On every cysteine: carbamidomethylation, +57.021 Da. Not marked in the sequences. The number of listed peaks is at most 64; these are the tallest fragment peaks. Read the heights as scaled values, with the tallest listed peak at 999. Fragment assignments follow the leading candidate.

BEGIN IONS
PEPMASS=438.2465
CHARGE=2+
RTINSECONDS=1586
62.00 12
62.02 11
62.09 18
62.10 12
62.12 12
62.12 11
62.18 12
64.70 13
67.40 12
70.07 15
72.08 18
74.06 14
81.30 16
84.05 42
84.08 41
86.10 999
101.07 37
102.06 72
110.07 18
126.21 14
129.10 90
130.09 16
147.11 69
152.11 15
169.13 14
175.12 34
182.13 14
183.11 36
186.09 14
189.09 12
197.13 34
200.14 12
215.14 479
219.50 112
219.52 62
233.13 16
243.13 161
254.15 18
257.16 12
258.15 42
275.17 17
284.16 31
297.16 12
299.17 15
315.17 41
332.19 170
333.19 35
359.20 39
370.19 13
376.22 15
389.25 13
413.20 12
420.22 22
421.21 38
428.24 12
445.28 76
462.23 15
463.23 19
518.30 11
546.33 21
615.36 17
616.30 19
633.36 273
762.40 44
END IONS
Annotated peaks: 147.11 = y1 | 275.17 = y2 | 332.19 = y3 | 445.28 = y4 | 546.33 = y5 | 633.36 = y6 | 762.40 = y7 | 243.13 = b2 | 129.10 = y1-H2O | 130.09 = y1-NH3 | 257.16 = y2-H2O | 258.15 = y2-NH3 | 315.17 = y3-NH3 | 413.20 = b4-H2O | 215.14 = a2 | 186.09 = int GQ | 189.09 = int ST | 299.17 = int IGQ | 74.06 = imm. T | 84.05 = imm. E-H2O | 84.08 = imm. K-NH3 | 86.10 = imm. L/I | 101.07 = imm. Q | 102.06 = imm. E
Call: LESTIGQK
Assignment confidence: confident
Other contenders: none in contention
Modifications: none
Formula: C37H66N10O14
Monoisotopic mass: 874.4760 Da
Matched intensity: 76%
Bonds covered: 7 of 7
Protein match: 26-29kD-proteinase (CtsK1, Q9V3U6)
Protein positions: 138-145
Neutral mass: 874.478 Da

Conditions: In terms of species, the sample is from Drosophila melanogaster. Cleavage enzyme: trypsin. Fragmentation: HCD; instrument: Q Exactive HF.